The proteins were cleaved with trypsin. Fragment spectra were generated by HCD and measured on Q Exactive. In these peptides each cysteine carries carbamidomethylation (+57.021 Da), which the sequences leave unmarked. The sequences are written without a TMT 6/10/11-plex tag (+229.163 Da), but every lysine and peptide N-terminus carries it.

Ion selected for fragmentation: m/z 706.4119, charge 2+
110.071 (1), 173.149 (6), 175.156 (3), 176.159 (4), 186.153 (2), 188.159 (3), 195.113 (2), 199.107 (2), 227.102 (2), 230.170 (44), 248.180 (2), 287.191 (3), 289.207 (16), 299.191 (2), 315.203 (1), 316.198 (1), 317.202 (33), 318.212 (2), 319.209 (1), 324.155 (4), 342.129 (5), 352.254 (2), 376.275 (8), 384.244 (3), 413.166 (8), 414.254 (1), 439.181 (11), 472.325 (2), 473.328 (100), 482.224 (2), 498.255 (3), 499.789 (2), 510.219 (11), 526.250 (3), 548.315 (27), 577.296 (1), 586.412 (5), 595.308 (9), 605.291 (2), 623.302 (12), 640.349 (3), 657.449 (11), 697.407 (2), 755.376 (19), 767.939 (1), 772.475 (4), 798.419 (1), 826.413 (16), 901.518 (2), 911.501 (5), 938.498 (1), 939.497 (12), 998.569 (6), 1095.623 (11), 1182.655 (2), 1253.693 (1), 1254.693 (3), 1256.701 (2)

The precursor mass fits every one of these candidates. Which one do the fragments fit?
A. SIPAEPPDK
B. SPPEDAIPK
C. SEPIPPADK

The answer is SPPEDAIPK, option B.

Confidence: 99%
Labelled peaks: 195.113 -> int(PP); 199.107 -> int(PE-CO); 227.102 -> int(PE); 230.170 -> intact tag; 289.207 -> a_1; 317.202 -> b_1; 324.155 -> int(PPE); 342.129 -> int(PED); 376.275 -> y_1; 413.166 -> int(PEDA); 414.254 -> b_2; 439.181 -> int(PPED); 473.328 -> y_2; 499.789 -> y_7++; 510.219 -> int(PPEDA); 526.250 -> int(PEDAI); 548.315 -> y_8++; 586.412 -> y_3; 623.302 -> int(PPEDAI); 640.349 -> b_4; 657.449 -> y_4; 697.407 -> p-H2O++; 755.376 -> b_5; 772.475 -> y_5; 798.419 -> a_6; 826.413 -> b_6; 901.518 -> y_6; 911.501 -> a_7; 939.497 -> b_7; 998.569 -> y_7; 1095.623 -> y_8